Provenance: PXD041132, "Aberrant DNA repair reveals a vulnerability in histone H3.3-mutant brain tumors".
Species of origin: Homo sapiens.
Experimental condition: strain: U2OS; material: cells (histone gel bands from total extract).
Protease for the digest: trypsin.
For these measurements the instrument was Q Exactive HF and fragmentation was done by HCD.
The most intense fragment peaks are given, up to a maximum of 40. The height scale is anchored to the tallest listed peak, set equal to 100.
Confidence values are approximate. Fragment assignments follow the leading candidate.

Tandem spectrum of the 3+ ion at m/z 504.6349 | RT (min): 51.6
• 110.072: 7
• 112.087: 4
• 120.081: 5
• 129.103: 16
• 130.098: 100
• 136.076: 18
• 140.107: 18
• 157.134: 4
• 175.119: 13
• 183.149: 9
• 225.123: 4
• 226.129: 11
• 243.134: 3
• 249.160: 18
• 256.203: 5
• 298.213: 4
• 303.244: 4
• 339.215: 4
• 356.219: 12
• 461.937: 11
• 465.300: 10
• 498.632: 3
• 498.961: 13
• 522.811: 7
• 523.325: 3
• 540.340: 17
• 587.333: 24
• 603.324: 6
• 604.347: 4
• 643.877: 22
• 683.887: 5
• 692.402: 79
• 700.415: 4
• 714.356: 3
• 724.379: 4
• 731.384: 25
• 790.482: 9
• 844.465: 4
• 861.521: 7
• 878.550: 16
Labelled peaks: 175.119 is y1 +R | 604.347 is y5 | 465.300 is y8^2 +VLL | 522.811 is y9^2 +D | 587.333 is y10^2 +E | 643.877 is y11^2 +I | 692.402 is y12^2 +P | 461.937 is y12^3 | 700.415 is y6-NH3 | 683.887 is y12-NH3^2 | 226.129 is b4-NH3^2 | 498.632 is precursor-H2O^3 | 498.961 is precursor-NH3^3 | 112.087 is Imm-R-NH3
Rank 1: KPIEDVLLSSVRR
Certainty: 0.99
Competing matches: none in contention
Mods: none
Chemical formula: C66H118N20O20
Monoisotopic mass: 1510.8831 Da
Error: -0.2 ppm
Explained intensity: 39%
Bond coverage: 7 of 12
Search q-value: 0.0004
Protein: Phosducin-like protein 3 (PDCL3, Q9H2J4)
Protein positions: 214-226
Protein's organism: Homo sapiens